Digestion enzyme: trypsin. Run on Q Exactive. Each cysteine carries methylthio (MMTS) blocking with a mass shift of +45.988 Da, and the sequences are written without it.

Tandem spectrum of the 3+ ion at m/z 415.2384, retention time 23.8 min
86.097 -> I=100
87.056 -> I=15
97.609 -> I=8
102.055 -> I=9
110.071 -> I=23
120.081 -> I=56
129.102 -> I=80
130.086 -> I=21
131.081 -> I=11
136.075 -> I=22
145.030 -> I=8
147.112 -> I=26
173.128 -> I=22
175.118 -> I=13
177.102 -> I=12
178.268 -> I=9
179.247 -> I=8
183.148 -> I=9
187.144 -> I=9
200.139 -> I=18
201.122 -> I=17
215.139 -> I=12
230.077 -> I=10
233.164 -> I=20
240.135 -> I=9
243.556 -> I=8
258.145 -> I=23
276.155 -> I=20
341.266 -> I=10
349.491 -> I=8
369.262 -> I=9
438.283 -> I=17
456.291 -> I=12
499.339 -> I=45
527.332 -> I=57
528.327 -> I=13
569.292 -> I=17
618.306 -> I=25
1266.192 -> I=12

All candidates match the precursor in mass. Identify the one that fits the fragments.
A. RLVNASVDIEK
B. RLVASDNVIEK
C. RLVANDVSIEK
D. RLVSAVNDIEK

Answer: D

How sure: 0.99
Peaks accounted for:
  86.10 Imm-L/I
  87.06 Imm-N
  102.06 Imm-E
  129.10 y1-H2O
  130.09 y1-NH3
  147.11 y1
  258.15 y2-H2O
  276.16 y2
  341.27 a3
  369.26 b3
  438.28 b4-H2O
  456.29 b4
  527.33 b5
  618.31 y5